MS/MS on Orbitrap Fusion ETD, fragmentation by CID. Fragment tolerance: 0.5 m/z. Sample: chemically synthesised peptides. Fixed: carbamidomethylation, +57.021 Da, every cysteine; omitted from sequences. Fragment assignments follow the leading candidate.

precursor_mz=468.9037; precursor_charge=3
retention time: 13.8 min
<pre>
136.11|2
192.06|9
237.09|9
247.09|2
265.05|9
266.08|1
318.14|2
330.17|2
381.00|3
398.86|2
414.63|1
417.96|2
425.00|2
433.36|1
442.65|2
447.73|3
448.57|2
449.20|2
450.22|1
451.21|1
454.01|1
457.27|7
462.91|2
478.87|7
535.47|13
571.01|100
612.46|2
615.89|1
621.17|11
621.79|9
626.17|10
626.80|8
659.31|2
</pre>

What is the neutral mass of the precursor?
With 1.00728 as the proton mass, (m/z − 1.00728) × 3 = 1403.689 Da.

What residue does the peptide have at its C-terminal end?
It is arginine (R).

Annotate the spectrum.
y5²⁺ at 330.17 | y8²⁺ +LCH at 535.47 | y9²⁺ +A at 571.01 | y9³⁺ at 381.00 | y10²⁺ +T at 621.17 | b2 +YT at 265.05 | b3-H2O at 318.14 | a2 at 237.09

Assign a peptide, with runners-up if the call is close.
YTALCHPLHHR
Probability: 99%
Not ruled out: n/a